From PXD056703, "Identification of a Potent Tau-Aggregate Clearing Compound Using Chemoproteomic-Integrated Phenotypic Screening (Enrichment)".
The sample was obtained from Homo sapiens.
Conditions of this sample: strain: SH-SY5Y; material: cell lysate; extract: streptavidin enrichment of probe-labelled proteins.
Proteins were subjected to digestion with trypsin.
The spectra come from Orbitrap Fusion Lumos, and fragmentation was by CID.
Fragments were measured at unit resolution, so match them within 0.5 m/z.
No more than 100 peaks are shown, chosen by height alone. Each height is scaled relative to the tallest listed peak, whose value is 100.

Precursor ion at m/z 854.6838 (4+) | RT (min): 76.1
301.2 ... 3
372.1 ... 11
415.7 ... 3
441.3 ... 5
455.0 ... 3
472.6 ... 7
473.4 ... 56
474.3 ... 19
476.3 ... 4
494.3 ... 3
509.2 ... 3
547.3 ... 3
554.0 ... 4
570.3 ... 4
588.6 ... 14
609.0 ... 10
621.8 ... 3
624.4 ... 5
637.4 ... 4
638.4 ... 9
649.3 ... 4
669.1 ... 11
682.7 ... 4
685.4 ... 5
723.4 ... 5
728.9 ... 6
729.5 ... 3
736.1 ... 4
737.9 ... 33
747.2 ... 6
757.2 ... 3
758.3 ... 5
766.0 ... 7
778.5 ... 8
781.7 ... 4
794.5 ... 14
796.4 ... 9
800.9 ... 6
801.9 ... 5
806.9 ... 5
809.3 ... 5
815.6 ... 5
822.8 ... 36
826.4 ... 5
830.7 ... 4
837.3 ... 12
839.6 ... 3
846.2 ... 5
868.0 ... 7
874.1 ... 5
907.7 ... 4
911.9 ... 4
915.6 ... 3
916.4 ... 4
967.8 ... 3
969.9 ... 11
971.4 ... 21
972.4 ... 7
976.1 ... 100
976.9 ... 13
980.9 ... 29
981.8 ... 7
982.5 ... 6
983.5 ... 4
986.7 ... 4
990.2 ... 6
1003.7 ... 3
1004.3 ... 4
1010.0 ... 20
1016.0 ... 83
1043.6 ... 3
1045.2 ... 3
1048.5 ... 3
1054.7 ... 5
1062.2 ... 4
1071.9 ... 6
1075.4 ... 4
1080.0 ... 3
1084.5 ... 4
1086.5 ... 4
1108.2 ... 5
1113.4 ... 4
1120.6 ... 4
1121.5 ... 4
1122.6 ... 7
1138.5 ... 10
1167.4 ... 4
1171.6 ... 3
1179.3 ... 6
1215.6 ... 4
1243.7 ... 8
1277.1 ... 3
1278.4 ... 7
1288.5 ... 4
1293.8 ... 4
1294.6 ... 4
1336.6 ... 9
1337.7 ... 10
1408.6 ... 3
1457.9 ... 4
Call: ATAQPPTETGESSQAEENIEAVDETK[TMT6plex]PK[TMT6plex]
Est. probability: 99%
Mods: a TMT 6/10/11-plex tag on K26 and a TMT 6/10/11-plex tag on K28 | Formula: C138[13C]8H237N35[15N]2O56 | Theoretical neutral mass: 3414.7044 Da | Share of listed intensity explained: 34% | Bond coverage: 10 of 27 | From protein: Neuromodulin (GAP43, P17677) | Taxon: Homo sapiens | Observed mass: 3414.706 Da
Peak assignments:
m/z 1016.0: y14++
m/z 473.4: y2
m/z 737.9: y9++
m/z 980.9: y13++
m/z 971.4: b19++
m/z 474.3: y2 isotope
m/z 794.5: y10++
m/z 588.6: y6++
m/z 372.1: b4
m/z 638.4: y7++
m/z 796.4: b8
m/z 830.7: y3